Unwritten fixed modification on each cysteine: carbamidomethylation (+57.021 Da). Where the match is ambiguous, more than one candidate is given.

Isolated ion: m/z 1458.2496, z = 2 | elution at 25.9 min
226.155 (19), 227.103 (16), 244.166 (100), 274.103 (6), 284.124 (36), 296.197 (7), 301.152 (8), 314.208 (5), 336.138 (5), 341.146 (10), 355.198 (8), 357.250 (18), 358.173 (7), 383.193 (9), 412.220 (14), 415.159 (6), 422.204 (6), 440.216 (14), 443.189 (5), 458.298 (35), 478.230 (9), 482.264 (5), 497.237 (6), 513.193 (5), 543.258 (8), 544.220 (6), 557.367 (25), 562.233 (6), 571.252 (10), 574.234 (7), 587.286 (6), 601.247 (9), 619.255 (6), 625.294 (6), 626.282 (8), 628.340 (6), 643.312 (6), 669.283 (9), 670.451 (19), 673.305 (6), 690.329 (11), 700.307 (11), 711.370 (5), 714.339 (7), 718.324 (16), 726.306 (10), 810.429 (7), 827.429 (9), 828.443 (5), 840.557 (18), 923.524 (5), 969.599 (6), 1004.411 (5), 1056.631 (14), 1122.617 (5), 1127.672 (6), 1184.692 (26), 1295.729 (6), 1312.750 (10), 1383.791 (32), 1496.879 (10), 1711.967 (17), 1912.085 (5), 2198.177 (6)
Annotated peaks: y_2+ at 244.166, y_3+ at 357.250, y_4+ at 458.298, y_5+ at 557.367, y_6+ at 670.451, y_8+ at 840.557, y_9+ at 969.599, y_10+ at 1056.631, y_11+ at 1127.672, y_12+ at 1184.692, y_13+ at 1312.750, y_14+ at 1383.791, y_15+ at 1496.879, y_17+ at 1711.967, y_19+ at 1912.085, y_22+ at 2198.177, b_3+ at 336.138, b_5+ at 562.233, b_6+ at 619.255, b_7+ at 718.324, b_10+ at 1004.411, y_2-H2O+ at 226.155, y_13-NH3+ at 1295.729, b_5-H2O+ at 544.220, b_6-H2O+ at 601.247, b_7-H2O+ at 700.307, a_7+ at 690.329, int. PE at 227.103, int. SEG at 274.103, int. GPE at 284.124, int. LVT-H2O at 296.197, int. LVT at 314.208, int. GPEG at 341.146, int. PEGV at 383.193, int. PEGVG at 440.216
First choice: FMGPEGVGNDSISQIAQGASEGLLVTLPK 0.99
PTMs: none; Chemical formula: C127H207N33O43S; Calculated monoisotopic mass: 2914.4746 Da; Explained intensity: 73%; Bond coverage: 19 of 28; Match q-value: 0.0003; Neutral mass: 2914.485 Da; Order not fixed by the main ion series: F1-G3, P4-E5, G8-D10, S11-I12, S13-Q14, G22-L23, P28-K29

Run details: For digestion, trypsin was used. The instrument was Q Exactive, and the fragmentation method was HCD.